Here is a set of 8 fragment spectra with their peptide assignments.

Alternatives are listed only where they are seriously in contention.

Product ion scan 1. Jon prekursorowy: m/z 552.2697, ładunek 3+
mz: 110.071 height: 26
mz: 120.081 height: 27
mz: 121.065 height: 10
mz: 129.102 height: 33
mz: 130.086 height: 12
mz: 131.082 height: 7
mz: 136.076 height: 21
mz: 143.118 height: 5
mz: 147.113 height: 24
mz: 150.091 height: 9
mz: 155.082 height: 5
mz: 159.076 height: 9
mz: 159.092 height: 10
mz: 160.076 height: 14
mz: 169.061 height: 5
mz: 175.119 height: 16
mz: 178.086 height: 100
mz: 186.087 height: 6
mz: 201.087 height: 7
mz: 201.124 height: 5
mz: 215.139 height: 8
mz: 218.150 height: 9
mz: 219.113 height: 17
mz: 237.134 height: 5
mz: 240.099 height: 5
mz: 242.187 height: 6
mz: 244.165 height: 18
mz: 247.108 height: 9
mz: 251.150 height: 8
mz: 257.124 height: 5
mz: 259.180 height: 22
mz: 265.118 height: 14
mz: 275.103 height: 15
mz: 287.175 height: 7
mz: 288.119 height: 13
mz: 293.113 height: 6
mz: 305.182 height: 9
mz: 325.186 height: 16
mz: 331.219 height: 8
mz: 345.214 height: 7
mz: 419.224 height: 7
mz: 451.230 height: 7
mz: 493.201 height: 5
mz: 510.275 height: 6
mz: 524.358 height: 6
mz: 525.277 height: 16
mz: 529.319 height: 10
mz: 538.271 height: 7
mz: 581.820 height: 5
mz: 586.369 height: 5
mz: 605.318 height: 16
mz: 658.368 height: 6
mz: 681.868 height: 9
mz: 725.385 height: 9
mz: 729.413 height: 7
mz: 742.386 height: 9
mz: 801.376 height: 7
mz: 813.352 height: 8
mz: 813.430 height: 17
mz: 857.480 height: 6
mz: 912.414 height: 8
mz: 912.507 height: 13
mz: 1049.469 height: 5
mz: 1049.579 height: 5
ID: [+42.0106]-YSAELHVAHWNSAK
Confidence: very high, 99%
Theoretical neutral mass: 1653.7900 Da | Precursor error: -1.6 ppm | Stretches of unproven order: Y1-S2, A3-W10
Fragment assignments: 147.11: y(1), 218.15: y(2), 305.18: y(3), 419.22: y(4), 293.11: b(2), 129.10: y(1)-H2O, 130.09: y(1)-NH3, 201.12: y(2)-NH3, 287.18: y(3)-H2O, 275.10: b(2)-H2O, 178.09: a(1), 265.12: a(2), 288.12: int SAE, 451.23: int AELH, 110.07: imm. H, 136.08: imm. Y, 159.09: imm. W

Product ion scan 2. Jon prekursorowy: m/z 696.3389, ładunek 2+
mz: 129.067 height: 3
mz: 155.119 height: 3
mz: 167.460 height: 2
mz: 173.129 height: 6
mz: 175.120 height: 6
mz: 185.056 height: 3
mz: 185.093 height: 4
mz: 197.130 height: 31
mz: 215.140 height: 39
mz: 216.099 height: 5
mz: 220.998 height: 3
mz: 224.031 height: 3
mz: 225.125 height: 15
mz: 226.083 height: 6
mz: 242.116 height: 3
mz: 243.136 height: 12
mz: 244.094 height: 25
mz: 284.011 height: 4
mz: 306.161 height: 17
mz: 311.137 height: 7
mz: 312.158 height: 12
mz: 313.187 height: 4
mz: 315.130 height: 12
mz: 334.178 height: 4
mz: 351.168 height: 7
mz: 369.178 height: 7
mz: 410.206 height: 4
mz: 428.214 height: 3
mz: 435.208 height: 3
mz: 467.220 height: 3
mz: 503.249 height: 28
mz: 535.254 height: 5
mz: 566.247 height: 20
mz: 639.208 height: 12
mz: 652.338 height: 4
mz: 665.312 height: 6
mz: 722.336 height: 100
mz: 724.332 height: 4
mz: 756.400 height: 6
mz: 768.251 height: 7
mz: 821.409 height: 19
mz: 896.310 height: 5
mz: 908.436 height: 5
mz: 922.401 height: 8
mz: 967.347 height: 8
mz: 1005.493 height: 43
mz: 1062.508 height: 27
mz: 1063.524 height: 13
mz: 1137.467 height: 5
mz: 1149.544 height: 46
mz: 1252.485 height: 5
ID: [+42.0106]-SISGPSVGVMEMR
Confidence: very high, 99%
Theoretical neutral mass: 1390.6585 Da | Precursor error: +3.4 ppm | Stretches of unproven order: S1-I2
Fragment assignments: 175.12: y(1), 306.16: y(2), 435.21: y(3), 566.25: y(4), 665.31: y(5), 722.34: y(6), 821.41: y(7), 908.44: y(8), 1005.49: y(9), 503.25: y(9)++, 1062.51: y(10), 1149.54: y(11), 243.14: b(2), 225.13: b(2)-H2O, 312.16: b(3)-H2O, 369.18: b(4)-H2O, 652.34: b(7)-H2O, 215.14: a(2), 185.09: int PS, 242.12: int SGP

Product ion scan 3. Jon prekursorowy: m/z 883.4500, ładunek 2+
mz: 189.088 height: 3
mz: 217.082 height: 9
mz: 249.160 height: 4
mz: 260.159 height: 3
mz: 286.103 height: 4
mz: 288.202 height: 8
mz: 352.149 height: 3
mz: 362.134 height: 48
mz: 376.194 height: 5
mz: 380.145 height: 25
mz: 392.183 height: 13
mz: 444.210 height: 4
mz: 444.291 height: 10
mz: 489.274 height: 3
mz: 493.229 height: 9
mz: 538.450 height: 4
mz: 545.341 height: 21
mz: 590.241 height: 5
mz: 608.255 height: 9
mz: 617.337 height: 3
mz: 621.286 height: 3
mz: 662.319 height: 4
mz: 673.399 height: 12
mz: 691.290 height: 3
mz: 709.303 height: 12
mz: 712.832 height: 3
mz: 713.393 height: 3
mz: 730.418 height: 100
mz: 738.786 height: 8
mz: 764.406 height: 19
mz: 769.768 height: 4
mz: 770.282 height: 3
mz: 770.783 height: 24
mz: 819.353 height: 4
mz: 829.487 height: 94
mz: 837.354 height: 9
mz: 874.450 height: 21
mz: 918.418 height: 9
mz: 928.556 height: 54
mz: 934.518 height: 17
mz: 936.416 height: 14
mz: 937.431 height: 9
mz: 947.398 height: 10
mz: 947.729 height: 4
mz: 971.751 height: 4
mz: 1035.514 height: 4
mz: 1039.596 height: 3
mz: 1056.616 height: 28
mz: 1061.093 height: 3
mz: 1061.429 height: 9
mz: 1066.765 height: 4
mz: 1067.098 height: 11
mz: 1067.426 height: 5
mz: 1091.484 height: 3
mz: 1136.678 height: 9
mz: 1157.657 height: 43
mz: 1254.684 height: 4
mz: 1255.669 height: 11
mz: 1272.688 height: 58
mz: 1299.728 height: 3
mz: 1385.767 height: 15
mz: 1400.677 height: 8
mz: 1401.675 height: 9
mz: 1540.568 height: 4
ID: DTYLDTQVVGQTGVIR as its M+1 isotope
Confidence: high, 90%
Theoretical neutral mass: 1763.9054 Da | Stretches of unproven order: D1-T2, G13-V14, I15-R16
Fragment assignments: 288.20: y(2), 444.29: y(4), 545.34: y(5), 673.40: y(6), 730.42: y(7), 829.49: y(8), 928.56: y(9), 1056.62: y(10), 1157.66: y(11), 1272.69: y(12), 1385.77: y(13), 217.08: b(2), 380.15: b(3), 493.23: b(4), 608.26: b(5), 709.30: b(6), 837.35: b(7), 713.39: y(7)-NH3, 1039.60: y(10)-NH3, 1254.68: y(12)-H2O, 1255.67: y(12)-NH3, 362.13: b(3)-H2O, 590.24: b(5)-H2O, 691.29: b(6)-H2O, 819.35: b(7)-H2O, 918.42: b(8)-H2O, 189.09: a(2), 352.15: a(3), 874.45: precursor-NH3++, 392.18: int YLD, 444.21: int DTQV

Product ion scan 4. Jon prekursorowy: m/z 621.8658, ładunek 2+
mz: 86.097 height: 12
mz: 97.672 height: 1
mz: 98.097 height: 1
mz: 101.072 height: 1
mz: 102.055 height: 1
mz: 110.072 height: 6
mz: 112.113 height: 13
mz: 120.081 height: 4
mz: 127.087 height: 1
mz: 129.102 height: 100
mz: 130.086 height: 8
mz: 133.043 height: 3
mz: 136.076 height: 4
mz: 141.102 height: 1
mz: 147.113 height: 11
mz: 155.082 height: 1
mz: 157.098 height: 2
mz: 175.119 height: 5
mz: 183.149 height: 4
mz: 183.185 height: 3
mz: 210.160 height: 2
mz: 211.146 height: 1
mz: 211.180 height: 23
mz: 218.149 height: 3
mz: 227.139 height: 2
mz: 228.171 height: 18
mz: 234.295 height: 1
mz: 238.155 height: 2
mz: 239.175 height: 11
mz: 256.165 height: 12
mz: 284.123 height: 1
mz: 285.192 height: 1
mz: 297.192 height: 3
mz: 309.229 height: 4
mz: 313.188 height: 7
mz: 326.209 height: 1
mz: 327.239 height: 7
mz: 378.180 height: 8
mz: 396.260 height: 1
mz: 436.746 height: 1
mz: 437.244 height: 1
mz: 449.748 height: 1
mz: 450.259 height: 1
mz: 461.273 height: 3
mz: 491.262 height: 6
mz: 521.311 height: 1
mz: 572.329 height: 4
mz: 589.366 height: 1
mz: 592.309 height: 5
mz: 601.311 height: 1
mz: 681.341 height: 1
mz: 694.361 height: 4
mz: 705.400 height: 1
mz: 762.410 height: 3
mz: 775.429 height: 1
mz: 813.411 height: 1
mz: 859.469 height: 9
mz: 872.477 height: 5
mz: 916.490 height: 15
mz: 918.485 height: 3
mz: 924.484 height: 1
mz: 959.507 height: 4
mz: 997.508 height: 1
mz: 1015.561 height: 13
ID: VKVGPGLTLC[+57.0215]AK
Confidence: very high, 99%
Theoretical neutral mass: 1241.7166 Da | Precursor error: +0.4 ppm | Stretches of unproven order: none
Fragment assignments: 147.11: y(1), 218.15: y(2), 378.18: y(3), 491.26: y(4), 592.31: y(5), 705.40: y(6), 762.41: y(7), 859.47: y(8), 916.49: y(9), 1015.56: y(10), 572.33: y(11)++, 228.17: b(2), 327.24: b(3), 326.21: b(7)++, 129.10: y(1)-H2O, 130.09: y(1)-NH3, 449.75: y(9)-H2O++, 210.16: b(2)-H2O, 211.15: b(2)-NH3, 309.23: b(3)-H2O, 521.31: b(6)-NH3, 285.19: int KVG, 86.10: imm. L/I, 133.04: imm. C(cam)

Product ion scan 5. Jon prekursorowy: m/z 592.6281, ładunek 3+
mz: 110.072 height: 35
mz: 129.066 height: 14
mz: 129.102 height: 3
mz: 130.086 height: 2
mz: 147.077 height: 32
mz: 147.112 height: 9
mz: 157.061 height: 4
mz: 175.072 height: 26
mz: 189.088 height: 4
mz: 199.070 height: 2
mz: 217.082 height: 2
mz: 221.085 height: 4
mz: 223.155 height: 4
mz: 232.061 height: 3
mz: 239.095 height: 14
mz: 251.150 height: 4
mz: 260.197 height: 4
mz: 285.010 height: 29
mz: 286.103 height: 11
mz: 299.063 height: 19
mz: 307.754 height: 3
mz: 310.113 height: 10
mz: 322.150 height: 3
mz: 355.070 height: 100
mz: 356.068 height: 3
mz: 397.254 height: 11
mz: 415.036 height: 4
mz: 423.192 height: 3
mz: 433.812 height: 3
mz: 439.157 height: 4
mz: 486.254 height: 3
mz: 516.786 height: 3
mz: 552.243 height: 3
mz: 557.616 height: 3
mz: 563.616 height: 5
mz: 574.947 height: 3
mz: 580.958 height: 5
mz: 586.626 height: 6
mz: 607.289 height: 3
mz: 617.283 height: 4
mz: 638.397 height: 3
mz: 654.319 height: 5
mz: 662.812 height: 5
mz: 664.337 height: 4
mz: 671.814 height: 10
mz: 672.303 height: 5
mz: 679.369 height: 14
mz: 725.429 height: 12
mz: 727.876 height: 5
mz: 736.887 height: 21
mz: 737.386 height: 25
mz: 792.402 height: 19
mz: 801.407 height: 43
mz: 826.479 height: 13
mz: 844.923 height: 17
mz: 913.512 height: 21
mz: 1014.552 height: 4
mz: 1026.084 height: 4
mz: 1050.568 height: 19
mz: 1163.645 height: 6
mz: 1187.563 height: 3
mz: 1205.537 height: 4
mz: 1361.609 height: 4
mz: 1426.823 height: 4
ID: SSEN[+0.9840]GHIHSTSLQHIK
Confidence: very high, 99%
Theoretical neutral mass: 1774.8598 Da | Precursor error: +1.5 ppm | Stretches of unproven order: G5-H6, L12-Q13
Fragment assignments: 147.11: y(1), 260.20: y(2), 397.25: y(3), 638.40: y(5), 725.43: y(6), 826.48: y(7), 913.51: y(8), 1050.57: y(9), 1163.65: y(10), 679.37: y(12)++, 736.89: y(13)++, 801.41: y(14)++, 844.92: y(15)++, 563.62: y(15)+++, 175.07: b(2), 129.10: y(1)-H2O, 130.09: y(1)-NH3, 516.79: y(9)-H2O++, 727.88: y(13)-H2O++, 792.40: y(14)-H2O++, 157.06: b(2)-H2O, 286.10: b(3)-H2O, 617.28: b(12)-H2O++, 1361.61: b(13)-H2O, 147.08: a(2), 586.63: precursor-H2O+++, 189.09: int ST, 199.07: int SE-H2O, 217.08: int SE, 223.16: int HI-CO, 251.15: int HI, 310.11: int N[+0.9840]GH, 439.16: int EN[+0.9840]GH, 110.07: imm. H, 737.39: y(13)++ 13C

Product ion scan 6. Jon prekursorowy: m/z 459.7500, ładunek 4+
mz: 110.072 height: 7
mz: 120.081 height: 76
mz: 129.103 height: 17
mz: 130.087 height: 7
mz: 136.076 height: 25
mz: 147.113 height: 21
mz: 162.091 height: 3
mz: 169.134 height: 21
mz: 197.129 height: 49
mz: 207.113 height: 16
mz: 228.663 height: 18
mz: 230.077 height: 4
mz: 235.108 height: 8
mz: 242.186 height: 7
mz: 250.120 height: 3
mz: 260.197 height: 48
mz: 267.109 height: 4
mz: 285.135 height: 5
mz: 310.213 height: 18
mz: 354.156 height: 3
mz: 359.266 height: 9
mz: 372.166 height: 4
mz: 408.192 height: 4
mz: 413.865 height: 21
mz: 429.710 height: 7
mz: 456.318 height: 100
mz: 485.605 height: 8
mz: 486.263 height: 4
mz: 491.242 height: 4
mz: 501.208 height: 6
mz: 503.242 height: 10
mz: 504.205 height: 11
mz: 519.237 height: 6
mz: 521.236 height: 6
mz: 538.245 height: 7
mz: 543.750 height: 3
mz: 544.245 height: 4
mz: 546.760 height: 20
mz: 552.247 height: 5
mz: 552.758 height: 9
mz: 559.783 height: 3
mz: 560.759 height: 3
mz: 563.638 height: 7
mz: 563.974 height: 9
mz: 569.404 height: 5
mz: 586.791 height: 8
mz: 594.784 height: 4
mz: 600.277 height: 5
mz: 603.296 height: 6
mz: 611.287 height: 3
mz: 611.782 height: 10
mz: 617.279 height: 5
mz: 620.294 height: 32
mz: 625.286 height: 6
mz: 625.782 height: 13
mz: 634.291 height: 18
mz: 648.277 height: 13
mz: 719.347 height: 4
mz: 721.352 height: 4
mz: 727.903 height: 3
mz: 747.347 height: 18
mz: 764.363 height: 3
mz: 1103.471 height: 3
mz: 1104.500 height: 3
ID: FSFHEVKDNYIPVIK
Confidence: very high, 99%
Theoretical neutral mass: 1834.9618 Da | Precursor error: +5.0 ppm | Stretches of unproven order: K7-N9
Fragment assignments: 147.11: y(1), 260.20: y(2), 359.27: y(3), 456.32: y(4), 228.66: y(4)++, 569.40: y(5), 727.90: y(12)++, 485.61: y(12)+++, 563.64: y(14)+++, 235.11: b(2), 519.24: b(4), 648.28: b(5), 747.35: b(6), 552.76: b(9)++, 634.29: b(10)++, 129.10: y(1)-H2O, 130.09: y(1)-NH3, 242.19: y(2)-H2O, 429.71: b(7)-NH3++, 543.75: b(9)-H2O++, 544.25: b(9)-NH3++, 625.29: b(10)-H2O++, 625.78: b(10)-NH3++, 207.11: a(2), 491.24: a(4), 719.35: a(6), 169.13: int PV-CO, 197.13: int PV, 230.08: int DN, 267.11: int HE, 285.14: int FH, 310.21: int IPV, 354.16: int SFH-H2O, 372.17: int SFH, 501.21: int SFHE, 521.24: int KDNY, 110.07: imm. H, 120.08: imm. F, 136.08: imm. Y, 563.97: y(14)+++ 13C

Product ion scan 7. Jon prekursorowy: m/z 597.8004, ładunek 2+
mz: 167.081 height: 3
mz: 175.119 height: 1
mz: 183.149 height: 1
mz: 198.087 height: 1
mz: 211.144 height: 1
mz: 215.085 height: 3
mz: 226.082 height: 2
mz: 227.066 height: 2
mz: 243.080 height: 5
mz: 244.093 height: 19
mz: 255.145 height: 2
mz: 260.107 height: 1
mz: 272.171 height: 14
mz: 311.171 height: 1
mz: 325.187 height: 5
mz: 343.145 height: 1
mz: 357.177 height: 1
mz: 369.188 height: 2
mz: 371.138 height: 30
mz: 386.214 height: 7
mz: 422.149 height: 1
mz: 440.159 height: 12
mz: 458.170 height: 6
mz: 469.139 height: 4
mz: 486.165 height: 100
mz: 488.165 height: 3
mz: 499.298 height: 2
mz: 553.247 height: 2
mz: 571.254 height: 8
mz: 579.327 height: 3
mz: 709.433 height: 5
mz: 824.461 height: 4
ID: [-17.0265]-QMQDIPINPR
Confidence: very high, 99%
Theoretical neutral mass: 1193.5863 Da | Precursor error: -0.0 ppm | Stretches of unproven order: Q1-M2, I5-P6
Fragment assignments: 175.12: y(1), 272.17: y(2), 386.21: y(3), 499.30: y(4), 709.43: y(6), 824.46: y(7), 243.08: b(2), 371.14: b(3), 486.17: b(4), 255.15: y(2)-NH3, 369.19: y(3)-NH3, 579.33: y(5)-NH3, 469.14: b(4)-NH3, 215.09: a(2), 343.15: a(3), 458.17: a(4), 183.15: int IP-CO, 211.14: int IP, 244.09: int QD, 260.11: int MQ, 325.19: int PIN, 357.18: int QDI

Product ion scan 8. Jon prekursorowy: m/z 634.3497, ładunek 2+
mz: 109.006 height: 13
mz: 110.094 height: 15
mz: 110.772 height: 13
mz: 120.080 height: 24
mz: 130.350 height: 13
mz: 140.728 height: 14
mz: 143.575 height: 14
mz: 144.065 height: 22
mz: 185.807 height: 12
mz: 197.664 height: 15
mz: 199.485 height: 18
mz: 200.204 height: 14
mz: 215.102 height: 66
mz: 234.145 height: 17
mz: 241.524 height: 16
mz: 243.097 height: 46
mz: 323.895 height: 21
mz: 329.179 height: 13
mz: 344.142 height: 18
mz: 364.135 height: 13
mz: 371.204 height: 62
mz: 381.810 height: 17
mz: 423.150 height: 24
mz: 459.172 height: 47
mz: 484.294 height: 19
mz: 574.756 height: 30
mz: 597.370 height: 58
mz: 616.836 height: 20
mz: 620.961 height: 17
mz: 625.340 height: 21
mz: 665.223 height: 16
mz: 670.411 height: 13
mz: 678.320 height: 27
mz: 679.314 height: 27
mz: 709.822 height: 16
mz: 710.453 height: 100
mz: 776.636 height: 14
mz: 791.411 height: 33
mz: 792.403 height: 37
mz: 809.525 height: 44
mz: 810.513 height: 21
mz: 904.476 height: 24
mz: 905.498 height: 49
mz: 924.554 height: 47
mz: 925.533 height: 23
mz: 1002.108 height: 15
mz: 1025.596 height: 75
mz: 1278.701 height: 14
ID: [+42.0106]-EATDVIIIHSK
Confidence: very high, 99%
Theoretical neutral mass: 1266.6820 Da | Precursor error: +2.3 ppm | Stretches of unproven order: E1-A2, S10-K11
Fragment assignments: 234.15: y(2), 371.20: y(3), 484.29: y(4), 597.37: y(5), 710.45: y(6), 809.53: y(7), 924.55: y(8), 1025.60: y(9), 243.10: b(2), 344.14: b(3), 459.17: b(4), 144.07: a(1), 215.10: a(2), 625.34: precursor-H2O++

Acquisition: Organism of origin: Homo sapiens. Proteolysis was carried out with trypsin. For these spectra the fragmentation method was HCD.